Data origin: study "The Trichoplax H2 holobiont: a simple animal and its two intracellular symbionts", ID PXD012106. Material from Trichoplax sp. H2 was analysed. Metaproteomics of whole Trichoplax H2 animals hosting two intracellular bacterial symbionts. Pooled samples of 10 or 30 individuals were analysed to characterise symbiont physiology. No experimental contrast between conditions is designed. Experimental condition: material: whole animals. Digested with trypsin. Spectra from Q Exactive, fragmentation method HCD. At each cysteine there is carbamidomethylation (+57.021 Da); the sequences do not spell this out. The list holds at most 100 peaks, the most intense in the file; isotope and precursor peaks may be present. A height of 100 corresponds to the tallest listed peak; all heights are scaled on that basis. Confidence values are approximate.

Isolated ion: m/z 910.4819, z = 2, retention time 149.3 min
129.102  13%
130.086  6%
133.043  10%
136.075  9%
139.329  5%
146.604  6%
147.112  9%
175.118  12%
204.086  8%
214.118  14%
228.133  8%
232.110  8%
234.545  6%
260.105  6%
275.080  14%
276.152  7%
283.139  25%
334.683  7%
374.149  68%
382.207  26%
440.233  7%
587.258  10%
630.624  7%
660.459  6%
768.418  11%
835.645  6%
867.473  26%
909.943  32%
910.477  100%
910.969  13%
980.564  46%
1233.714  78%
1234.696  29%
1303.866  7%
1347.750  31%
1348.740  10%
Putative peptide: VNCVNPGVIVTNIHQR [0.99]
Mods: only the fixed ones
Calculated mass: 1818.9523 Da
Error: -1.7 ppm
Backbone bonds with an ion: 9 of 15
Protein: Uncharacterized protein (TRIADDRAFT_63298, B3RXK7)
Protein positions: 171-186
Measured neutral mass: 1818.949 Da
Residues whose order the peaks leave open: V1-N2, P6-V8, T11-I13, H14-Q15
Marked peaks: 175.118 = y_1 +R, 440.233 = y_3 +HQ, 768.418 = y_6 +TNI, 867.473 = y_7 +V, 980.564 = y_8 +I, 1233.714 = y_11 +PGV, 1347.750 = y_12 +N, 214.118 = b_2 +VN, 374.149 = b_3 +C, 587.258 = b_5 +VN, 910.477 = precursor 2+, 228.133 = internal NI, 232.110 = internal CV-CO, 260.105 = internal CV, 275.080 = internal NC, 133.043 = Imm-C(cam)